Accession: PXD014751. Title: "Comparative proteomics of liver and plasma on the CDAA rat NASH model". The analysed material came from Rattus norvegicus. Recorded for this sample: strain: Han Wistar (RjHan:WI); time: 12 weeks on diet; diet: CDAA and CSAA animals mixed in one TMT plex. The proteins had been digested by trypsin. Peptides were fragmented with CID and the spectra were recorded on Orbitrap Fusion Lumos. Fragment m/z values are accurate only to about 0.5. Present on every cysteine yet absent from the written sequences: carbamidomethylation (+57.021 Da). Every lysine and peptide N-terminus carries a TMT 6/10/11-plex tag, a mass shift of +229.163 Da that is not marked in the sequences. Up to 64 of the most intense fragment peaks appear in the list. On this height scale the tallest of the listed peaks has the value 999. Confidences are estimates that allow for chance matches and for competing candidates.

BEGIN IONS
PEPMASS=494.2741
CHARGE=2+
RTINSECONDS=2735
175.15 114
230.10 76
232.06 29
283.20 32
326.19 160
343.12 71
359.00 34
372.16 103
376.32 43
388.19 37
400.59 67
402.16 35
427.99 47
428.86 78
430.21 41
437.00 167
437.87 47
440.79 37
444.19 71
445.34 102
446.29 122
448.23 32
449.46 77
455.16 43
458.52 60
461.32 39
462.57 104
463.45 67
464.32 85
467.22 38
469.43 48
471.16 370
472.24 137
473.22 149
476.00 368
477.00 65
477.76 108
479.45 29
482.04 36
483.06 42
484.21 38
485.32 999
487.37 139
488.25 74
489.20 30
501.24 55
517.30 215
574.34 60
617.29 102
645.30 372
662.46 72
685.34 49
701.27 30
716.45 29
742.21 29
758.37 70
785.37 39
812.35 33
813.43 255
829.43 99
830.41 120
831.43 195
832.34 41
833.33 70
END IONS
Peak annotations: 175.15: y1 +R; 343.12: y3 +PA; 471.16: y5 +GA; 701.27: y7 +TE; 388.19: b2 +GT; 517.30: b3 +E; 574.34: b4 +G; 645.30: b5 +A; 813.43: b7 +PA; 326.19: y3-NH3; 485.32: parent-H2O++; 472.24: y5 M+1
Interpretation: GTEGAPAR
Posterior probability: 99%
Modified residues: only the fixed ones
Theoretical neutral mass: 986.5348 Da
From protein: Probable palmitoyltransferase ZDHHC24 (Zdhhc24, Q2TGI5)
Species: Rattus norvegicus
Neutral mass: 986.534 Da
Stretches of unproven order: P6-A7